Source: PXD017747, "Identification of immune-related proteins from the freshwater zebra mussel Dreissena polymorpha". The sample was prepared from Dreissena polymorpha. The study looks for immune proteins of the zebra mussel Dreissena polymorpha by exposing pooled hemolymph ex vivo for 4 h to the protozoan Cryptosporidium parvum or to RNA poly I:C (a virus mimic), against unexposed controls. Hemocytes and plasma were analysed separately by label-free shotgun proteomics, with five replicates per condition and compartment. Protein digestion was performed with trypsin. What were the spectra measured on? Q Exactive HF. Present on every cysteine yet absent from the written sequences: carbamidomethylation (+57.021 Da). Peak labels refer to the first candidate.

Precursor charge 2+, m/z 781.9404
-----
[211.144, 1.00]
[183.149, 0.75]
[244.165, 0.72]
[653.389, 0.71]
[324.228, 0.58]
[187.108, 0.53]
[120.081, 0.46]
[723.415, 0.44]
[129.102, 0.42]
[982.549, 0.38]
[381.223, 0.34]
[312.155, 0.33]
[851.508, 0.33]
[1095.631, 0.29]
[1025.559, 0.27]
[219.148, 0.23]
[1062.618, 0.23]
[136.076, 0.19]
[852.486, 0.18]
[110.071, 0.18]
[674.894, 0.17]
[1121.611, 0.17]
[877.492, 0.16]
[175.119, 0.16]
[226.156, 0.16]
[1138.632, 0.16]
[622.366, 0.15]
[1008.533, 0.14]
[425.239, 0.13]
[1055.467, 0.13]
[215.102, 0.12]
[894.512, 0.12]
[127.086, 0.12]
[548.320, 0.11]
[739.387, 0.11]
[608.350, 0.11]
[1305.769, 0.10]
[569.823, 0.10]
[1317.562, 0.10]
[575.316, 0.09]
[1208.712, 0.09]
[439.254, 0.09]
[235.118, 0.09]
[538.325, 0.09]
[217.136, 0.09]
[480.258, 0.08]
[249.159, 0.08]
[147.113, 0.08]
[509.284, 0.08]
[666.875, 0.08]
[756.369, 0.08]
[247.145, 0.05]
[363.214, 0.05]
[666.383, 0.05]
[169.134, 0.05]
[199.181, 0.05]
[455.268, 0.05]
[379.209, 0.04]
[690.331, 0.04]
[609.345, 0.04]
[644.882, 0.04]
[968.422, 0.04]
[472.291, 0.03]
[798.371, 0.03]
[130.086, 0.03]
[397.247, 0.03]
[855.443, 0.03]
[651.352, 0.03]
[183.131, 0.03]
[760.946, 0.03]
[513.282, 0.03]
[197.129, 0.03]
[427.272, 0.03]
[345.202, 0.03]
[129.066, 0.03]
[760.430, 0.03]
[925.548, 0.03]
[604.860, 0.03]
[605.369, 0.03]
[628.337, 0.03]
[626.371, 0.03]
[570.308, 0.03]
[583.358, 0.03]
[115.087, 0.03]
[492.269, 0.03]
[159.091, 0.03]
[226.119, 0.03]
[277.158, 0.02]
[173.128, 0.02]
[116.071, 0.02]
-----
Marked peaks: H immonium at 110.071, y1-H2O at 129.102, y1-NH3 at 130.086, y1 at 147.113, a2 at 187.108, b2 at 215.102, y2-H2O at 226.156, y2 at 244.165, b3 at 312.155, internal PLL at 324.228, y3-H2O at 363.214, internal LQH at 379.209, y3 at 381.223, a4 at 397.247, b4 at 425.239, y7-NH3^2+ at 439.254, internal PLLM at 455.268, internal TLQH at 480.258, y4 at 509.284, y8^2+ at 513.282, b5 at 538.325, y9^2+ at 569.823, y5 at 622.366, y10^2+ at 626.371, b6-H2O at 651.352, y11-NH3^2+ at 666.383, y11^2+ at 674.894, y6 at 723.415, y7-NH3 at 877.492, y7 at 894.512, y8-NH3 at 1008.533, y8 at 1025.559, y9-NH3 at 1121.611, y9 at 1138.632
Candidates, best first:
1. DVPLLMK[Carbamyl]TLQHPK	90%
Error: +0.8 ppm; Share of listed intensity explained: 46%; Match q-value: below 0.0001; Protein match: Ras GTPase-activating-like protein IQGAP1 (DPMN_106592, A0A9D4K591); Residues: 526-538; Species: Dreissena polymorpha; Neutral mass: 1561.866 Da